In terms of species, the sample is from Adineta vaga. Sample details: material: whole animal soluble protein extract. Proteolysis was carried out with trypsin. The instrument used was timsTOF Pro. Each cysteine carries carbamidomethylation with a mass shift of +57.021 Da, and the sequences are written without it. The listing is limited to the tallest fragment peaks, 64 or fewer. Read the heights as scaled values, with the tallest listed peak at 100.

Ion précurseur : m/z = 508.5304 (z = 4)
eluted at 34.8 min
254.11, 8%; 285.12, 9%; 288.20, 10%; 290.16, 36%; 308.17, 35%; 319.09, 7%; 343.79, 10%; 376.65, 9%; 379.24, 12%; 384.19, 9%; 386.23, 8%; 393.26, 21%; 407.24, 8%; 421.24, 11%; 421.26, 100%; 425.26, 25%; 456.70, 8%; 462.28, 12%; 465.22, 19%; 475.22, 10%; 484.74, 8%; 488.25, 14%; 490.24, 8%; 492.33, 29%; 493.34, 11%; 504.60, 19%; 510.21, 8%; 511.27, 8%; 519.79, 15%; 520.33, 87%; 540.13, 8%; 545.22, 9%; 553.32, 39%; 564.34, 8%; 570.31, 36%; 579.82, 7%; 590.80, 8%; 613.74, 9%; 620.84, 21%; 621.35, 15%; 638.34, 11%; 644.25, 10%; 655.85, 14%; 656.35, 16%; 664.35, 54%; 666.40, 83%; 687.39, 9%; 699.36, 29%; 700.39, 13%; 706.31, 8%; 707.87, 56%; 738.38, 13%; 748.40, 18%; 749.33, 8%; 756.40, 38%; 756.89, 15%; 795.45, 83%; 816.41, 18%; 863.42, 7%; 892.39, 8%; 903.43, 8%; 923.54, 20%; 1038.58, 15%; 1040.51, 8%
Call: HGLLVPSSTTDKELQHIR (confidence 0.99)
Molecular formula: C88H147N27O28
Calculated monoisotopic mass: 2030.0909 Da
Precursor mass error: +0.8 ppm
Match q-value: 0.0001
Precursor neutral mass: 2030.092 Da
Stretches of unproven order: H1-L3, I17-R18
Assigned peaks:
ion	m/z
y2	288.20
b3-H2O	290.16
b3	308.17
a4	393.26
b4	421.26
y3	425.26
y7²⁺	462.28
a5	492.33
y13³⁺	504.60
y8-NH3²⁺	511.27
y8²⁺	519.79
b5	520.33
y4	553.32
y9²⁺	570.31
y10²⁺	620.84
y11-NH3²⁺	655.85
y11-NH3²⁺ isotope	656.35
y11²⁺	664.35
y5	666.40
y12-NH3²⁺	699.36
y12²⁺	707.87
y13²⁺	756.40
y6	795.45
y7	923.54
y8	1038.58